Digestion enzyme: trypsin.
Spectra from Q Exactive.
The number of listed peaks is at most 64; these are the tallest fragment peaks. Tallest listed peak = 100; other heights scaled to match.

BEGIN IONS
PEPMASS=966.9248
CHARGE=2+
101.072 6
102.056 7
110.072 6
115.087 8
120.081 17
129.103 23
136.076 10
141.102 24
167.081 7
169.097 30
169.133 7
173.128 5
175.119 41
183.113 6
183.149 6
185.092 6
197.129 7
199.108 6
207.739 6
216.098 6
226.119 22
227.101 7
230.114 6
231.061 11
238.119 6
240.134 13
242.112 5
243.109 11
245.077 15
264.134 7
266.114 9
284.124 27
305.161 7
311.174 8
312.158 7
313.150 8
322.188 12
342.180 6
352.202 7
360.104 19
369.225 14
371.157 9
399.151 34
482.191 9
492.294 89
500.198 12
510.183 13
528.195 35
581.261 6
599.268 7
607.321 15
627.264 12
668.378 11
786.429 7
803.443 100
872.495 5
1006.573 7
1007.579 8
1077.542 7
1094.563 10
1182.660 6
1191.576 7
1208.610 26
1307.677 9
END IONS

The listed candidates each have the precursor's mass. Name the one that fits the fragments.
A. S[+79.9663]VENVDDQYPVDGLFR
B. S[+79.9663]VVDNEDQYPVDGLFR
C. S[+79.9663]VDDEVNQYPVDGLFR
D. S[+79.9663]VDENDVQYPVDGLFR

S[+79.9663]VDDEVNQYPVDGLFR, option C. Matches (b and y ions) = 6 for A, 6 for B, 8 for C and 6 for D.

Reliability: 0.99
Peak identities:
- 101.072: Q immonium
- 102.056: E immonium
- 120.081: F immonium
- 136.076: Y immonium
- 169.097: b2-98
- 169.133: internal PV-28
- 175.119: y1
- 197.129: internal PV
- 231.061: internal DD
- 243.109: internal NQ
- 245.077: internal DE
- 284.124: b3-98
- 305.161: y2-17
- 312.158: internal PVD
- 322.188: y2
- 342.180: internal VNQ
- 360.104: internal DDE
- 399.151: b4-98
- 492.294: y4
- 528.195: b5-98
- 607.321: y5
- 627.264: b6-98
- 803.443: y7
- 1077.542: y9-17
- 1094.563: y9
- 1191.576: y10-17
- 1208.610: y10
- 1307.677: y11